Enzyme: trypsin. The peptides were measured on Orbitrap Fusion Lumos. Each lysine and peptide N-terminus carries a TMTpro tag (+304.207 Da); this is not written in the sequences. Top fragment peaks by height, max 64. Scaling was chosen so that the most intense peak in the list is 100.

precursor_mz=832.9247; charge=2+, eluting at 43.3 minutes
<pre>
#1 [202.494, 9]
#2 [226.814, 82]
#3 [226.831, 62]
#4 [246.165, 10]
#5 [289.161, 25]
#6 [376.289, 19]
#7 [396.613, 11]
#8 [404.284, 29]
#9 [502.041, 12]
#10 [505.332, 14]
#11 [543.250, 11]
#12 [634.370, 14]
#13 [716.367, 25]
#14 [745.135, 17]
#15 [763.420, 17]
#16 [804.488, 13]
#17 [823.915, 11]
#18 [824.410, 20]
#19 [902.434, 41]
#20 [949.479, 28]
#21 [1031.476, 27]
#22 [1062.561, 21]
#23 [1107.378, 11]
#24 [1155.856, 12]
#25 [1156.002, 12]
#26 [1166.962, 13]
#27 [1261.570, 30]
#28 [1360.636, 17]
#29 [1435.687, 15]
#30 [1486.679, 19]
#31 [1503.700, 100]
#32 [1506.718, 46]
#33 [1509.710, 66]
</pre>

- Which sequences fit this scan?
  #1 VTEEGELANENR (0.99)

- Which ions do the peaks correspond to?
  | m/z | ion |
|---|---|
| 289.161 | y2 |
| 376.289 | a1 |
| 404.284 | b1 |
| 505.332 | b2 |
| 634.370 | b3 |
| 716.367 | y6 |
| 763.420 | b4 |
| 823.915 | parent-H2O^2 |
| 824.410 | parent-NH3^2 |
| 902.434 | y8 |
| 949.479 | b6 |
| 1031.476 | y9 |
| 1062.561 | b7 |
| 1261.570 | y11 |

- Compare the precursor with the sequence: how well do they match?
  The theoretical value, m/z 832.9242, yields a relative error of +0.6 ppm.